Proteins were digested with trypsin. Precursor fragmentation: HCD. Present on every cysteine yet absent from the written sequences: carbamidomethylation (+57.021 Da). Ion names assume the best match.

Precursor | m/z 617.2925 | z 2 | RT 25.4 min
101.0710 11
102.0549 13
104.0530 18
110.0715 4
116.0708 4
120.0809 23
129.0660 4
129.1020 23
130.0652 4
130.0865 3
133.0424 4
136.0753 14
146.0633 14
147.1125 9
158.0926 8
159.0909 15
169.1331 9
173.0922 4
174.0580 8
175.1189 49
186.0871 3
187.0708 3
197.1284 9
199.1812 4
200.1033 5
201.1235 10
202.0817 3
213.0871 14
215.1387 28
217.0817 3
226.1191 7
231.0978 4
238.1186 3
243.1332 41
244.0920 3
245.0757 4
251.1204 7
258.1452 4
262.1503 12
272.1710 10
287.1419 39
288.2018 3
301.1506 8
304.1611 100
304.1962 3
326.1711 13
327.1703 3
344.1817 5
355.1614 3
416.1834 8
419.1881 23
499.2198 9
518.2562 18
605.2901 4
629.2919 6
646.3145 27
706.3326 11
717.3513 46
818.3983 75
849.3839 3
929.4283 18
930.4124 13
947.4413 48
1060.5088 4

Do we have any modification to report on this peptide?
Yes, the peptide bears acetylation on the N-terminus.

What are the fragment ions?
175.1189,y1 +R
304.1611,y2 +E
419.1881,y3 +D
518.2562,y4 +V
646.3145,y5 +Q
717.3513,y6 +A
818.3983,y7 +T
947.4413,y8 +E
174.0580,b1 +[Acetyl]-M
287.1419,b2 +I
416.1834,b3 +E
158.0926,y1-NH3
629.2919,y5-NH3
929.4283,y8-H2O
499.2198,b4-H2O
146.0633,a1
173.0922,internal TA
200.1033,internal AQ
213.0871,internal ET-H2O
215.1387,internal IE-CO
217.0817,internal DE-CO
231.0978,internal ET
243.1332,internal IE
245.0757,internal DE
301.1506,internal TAQ
326.1711,internal IET-H2O
344.1817,internal IET
101.0710,Imm-Q
102.0549,Imm-E
104.0530,Imm-M

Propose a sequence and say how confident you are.
[Acetyl]-MIETAQVDER (prob. 99%)